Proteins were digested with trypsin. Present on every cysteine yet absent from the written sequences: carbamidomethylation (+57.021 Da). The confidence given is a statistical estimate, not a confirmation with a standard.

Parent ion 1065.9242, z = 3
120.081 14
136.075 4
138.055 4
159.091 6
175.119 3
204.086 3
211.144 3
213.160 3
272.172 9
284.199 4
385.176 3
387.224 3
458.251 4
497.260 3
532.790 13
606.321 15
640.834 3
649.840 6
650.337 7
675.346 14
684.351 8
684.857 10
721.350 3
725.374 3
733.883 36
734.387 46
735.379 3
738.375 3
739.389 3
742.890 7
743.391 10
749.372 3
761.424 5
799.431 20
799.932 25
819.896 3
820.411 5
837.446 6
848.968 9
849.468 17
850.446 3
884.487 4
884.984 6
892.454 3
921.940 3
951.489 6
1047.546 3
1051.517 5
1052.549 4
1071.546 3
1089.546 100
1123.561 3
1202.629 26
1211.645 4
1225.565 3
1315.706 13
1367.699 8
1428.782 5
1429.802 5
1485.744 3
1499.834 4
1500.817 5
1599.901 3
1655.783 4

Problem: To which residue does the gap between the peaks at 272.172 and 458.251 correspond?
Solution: The separation is 186.079, consistent with tryptophan (W) at residue mass 186.079.

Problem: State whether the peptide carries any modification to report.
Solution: No, none.

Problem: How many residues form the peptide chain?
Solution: It contains 30 residues.

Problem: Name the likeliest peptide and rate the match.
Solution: PILDNNAVNLFSSVLVALLLPTAASGFWPR
Confidence: high
Other contenders: none found

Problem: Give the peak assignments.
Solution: {"175.12": "y1", "272.17": "y2", "458.25": "y3", "749.37": "y6", "820.41": "y7", "1089.55": "y10", "1202.63": "y11", "1315.71": "y12", "1499.83": "y14", "211.14": "b2", "738.38": "b7", "837.45": "b8", "951.49": "b9", "1211.65": "b11", "721.35": "b7-NH3", "1047.55": "b10-NH3", "1367.70": "b13-H2O", "213.16": "internal VL", "284.20": "internal LVA", "387.22": "internal SSVL", "120.08": "imm F", "159.09": "imm W"}

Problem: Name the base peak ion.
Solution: The annotation at m/z 1089.546 is y10, which stands for the last 10 residues (PTAASGFWPR), charge 1+.

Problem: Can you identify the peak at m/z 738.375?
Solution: m/z 738.375 is assigned as b7, that is, the first 7 residues (PILDNNA), charge 1+.

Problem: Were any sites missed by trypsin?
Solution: Missed sites: 0.

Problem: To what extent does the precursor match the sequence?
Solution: The error is +0.5 ppm, given a calculated m/z of 1065.9237.